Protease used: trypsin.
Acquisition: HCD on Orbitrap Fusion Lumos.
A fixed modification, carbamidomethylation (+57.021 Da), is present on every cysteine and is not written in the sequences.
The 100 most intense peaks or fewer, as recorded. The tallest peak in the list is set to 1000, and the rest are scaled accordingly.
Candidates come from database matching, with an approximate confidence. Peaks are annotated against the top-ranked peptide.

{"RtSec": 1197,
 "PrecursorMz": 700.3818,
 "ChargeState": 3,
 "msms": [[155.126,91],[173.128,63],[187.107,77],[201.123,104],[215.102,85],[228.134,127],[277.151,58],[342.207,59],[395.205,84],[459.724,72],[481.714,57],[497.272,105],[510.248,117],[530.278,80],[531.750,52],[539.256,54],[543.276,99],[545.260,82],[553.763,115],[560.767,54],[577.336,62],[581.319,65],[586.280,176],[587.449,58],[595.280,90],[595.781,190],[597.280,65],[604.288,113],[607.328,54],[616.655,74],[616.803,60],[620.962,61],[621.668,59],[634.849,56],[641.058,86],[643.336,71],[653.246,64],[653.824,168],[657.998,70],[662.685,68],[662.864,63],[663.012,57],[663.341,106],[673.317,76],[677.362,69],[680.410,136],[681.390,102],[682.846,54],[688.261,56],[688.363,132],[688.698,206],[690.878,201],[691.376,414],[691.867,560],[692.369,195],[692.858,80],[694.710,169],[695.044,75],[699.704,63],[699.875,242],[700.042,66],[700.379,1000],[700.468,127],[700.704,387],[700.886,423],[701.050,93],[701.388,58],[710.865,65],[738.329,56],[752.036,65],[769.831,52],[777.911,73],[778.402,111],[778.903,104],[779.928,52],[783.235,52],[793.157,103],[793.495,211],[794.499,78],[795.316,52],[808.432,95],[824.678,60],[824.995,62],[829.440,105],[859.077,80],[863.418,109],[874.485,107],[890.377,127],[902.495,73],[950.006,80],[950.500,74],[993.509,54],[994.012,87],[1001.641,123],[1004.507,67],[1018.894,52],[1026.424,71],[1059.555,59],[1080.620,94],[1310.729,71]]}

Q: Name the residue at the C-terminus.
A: Lysine, K.

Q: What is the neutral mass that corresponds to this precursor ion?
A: Applying (m/z − 1.00728) × 3 yields 2098.124 Da.

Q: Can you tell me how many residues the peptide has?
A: A total of 20 residues.

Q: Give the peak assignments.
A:
173.128: a2+
201.123: b2+
395.205: b8++
459.724: b9++
510.248: b10++
539.256: b6+
553.763: b11++
595.280: b12-H2O++
604.288: b12++
653.824: b13++
662.685: y19+++
680.410: y6+
694.710: p-NH3+++
695.044: p-NH3+++ 13C
700.379: p+++
793.495: y7+
794.499: y7+ 13C
950.006: y18++
950.500: y18++ 13C
1310.729: y12+

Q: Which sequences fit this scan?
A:
1) LSGGHSLHETSTVLVETVTK[Label:2H(4)]: high